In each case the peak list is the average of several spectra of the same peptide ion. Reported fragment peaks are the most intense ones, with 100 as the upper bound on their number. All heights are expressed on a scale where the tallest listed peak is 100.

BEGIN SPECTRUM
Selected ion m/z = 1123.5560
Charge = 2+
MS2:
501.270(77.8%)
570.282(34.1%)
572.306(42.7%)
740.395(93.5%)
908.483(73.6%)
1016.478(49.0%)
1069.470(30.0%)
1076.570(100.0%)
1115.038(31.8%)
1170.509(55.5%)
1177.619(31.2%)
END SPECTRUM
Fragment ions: y5 (501.27), y6 +A (572.31), y8 +PA (740.40), y10 +PA (908.48), y12 +PA (1076.57), y13 +T (1177.62), y23^2+ (1016.48), b7 (570.28), b12 (1069.47), b13 +T (1170.51), p-NH3^2+ (1115.04)
Peptide matches:
1. TLGGGPSPDESATPAPAPAAPAASR | 90%
Molecular formula: C95H152N28O35
Backbone bonds with an ion: 8 of 24
Residues whose order the peaks leave open: T1-L2, G3-S7, P8-A12, P14-A15, P16-A17, P18-A19, P21-R25

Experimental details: organism=Zea mays. Fragmentation used: CID.